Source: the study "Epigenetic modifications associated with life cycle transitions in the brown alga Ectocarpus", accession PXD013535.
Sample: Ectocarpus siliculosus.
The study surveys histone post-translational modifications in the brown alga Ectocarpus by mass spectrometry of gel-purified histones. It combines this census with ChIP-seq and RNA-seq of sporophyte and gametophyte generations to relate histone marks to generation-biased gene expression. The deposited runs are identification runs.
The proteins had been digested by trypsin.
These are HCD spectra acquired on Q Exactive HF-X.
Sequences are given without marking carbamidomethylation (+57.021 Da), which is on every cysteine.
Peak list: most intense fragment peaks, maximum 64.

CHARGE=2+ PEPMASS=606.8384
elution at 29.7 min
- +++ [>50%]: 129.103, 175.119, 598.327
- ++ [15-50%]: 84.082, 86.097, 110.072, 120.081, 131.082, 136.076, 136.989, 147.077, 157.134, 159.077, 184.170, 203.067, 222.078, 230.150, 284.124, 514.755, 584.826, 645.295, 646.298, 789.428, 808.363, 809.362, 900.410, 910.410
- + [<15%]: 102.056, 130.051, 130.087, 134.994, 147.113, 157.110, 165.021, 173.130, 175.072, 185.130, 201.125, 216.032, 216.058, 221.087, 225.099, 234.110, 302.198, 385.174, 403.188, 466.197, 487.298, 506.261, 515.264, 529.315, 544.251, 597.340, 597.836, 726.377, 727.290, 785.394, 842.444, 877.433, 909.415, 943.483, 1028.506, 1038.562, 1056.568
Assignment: RLTPEQ[+0.9840]QLAR
P(correct): 85%
Chemical formula: C51H89N17O17; Share of listed intensity explained: 21%; Bonds covered: 6 of 9; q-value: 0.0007; Protein match: Ubiquinol cytochrome c reductase subunit QCR7 (QCR, D8LK78); Organism: Ectocarpus siliculosus; Residues the ladder does not order: P4-E5, Q7-A9
Assigned peaks: {"y1": 175.119, "y4": 487.298, "y7": 842.444, "y8": 943.483, "y9": 1056.568, "b5": 597.340, "b6": 726.377, "b9": 1038.562, "y1-H2O": 157.110, "parent-H2O++": 597.836, "parent-NH3++": 598.327, "Imm-L/I": 86.097, "Imm-E": 102.056}